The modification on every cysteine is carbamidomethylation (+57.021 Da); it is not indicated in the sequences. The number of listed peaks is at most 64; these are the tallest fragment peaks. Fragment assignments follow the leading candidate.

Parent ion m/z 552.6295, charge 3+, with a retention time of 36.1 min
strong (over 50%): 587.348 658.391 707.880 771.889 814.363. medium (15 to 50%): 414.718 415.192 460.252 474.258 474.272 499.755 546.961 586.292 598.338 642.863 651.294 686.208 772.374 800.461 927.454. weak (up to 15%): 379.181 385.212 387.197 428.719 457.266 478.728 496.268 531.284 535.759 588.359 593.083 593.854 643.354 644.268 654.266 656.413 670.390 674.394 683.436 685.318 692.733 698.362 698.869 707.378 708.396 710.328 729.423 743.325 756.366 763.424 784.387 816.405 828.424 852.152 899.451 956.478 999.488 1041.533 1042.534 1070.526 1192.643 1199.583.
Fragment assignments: 474.272 (y4) | 587.348 (y5) | 658.391 (y6) | 729.423 (y7) | 800.461 (y8) | 642.863 (y13^2) | 707.378 (y14^2) | 771.889 (y15^2) | 428.719 (b8^2) | 927.454 (b9) | 499.755 (b10^2) | 698.362 (y14-H2O^2) | 698.869 (y14-NH3^2) | 546.961 (p-NH3^3) | 385.212 (int(AALE)) | 415.192 (int(EER))
ID: LEEERAGAAAALEGLR
Confidence: high
Theoretical neutral mass: 1654.8638 Da
Error: +1.7 ppm
Backbone bonds with an ion: 8 of 15
Species: Chlamydomonas reinhardtii
Measured neutral mass: 1654.867 Da
Order not fixed by the main ion series: E4-A8, E13-R16

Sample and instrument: Enzymatic digestion was performed using trypsin. The spectra were recorded on Q Exactive.